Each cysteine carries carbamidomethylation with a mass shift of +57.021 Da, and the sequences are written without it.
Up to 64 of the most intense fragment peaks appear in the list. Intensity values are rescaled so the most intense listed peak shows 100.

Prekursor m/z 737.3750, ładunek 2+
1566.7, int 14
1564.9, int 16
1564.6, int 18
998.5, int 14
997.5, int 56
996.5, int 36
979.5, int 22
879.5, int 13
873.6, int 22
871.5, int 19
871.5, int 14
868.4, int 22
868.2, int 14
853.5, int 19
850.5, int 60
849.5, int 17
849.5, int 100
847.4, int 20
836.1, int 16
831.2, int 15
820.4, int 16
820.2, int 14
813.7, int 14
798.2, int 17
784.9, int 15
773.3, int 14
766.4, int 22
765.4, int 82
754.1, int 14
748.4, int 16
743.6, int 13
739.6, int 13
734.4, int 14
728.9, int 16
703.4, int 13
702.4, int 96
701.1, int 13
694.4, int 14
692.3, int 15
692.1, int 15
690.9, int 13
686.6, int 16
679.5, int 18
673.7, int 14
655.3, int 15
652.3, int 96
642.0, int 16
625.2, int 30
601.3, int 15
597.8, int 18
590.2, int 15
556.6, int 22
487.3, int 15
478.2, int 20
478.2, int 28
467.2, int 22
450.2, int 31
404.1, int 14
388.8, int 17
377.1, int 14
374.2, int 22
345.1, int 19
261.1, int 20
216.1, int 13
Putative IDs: {"FDNTFFTNLLNK": 0.99}
Modifications: none; Mass error: +3.7 ppm; Matched intensity: 30%; Bonds covered: 8 of 11; Order not fixed by the main ion series: F1-N3, N11-K12
Ion assignments: 849.5 is y(7); 702.4 is y(6); 996.5 is y(8); 450.2 is a(4); 625.2 is b(5); 478.2 is b(4); 374.2 is y(3); 979.5 is y(8)-NH3; 261.1 is y(2); 601.3 is y(5); 487.3 is y(4); 377.1 is b(3); 703.4 is y(6) isotope

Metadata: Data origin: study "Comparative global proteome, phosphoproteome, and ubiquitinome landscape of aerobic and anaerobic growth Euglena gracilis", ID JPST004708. organism=Euglena gracilis. Sample conditions: strain: NIES-48; material: cells; treatment: anaerobic (sealed, dark, no shaking, 2 days); medium: nitrogen-free modified Cramer-Myers medium pH 3.5; extract: K-epsilon-GG ubiquitin remnant peptide enrichment; method: timsTOF HT, 60 min gradient, DDA. Enzyme used for proteolysis: trypsin. Expect fragment mass errors of up to 0.5 m/z.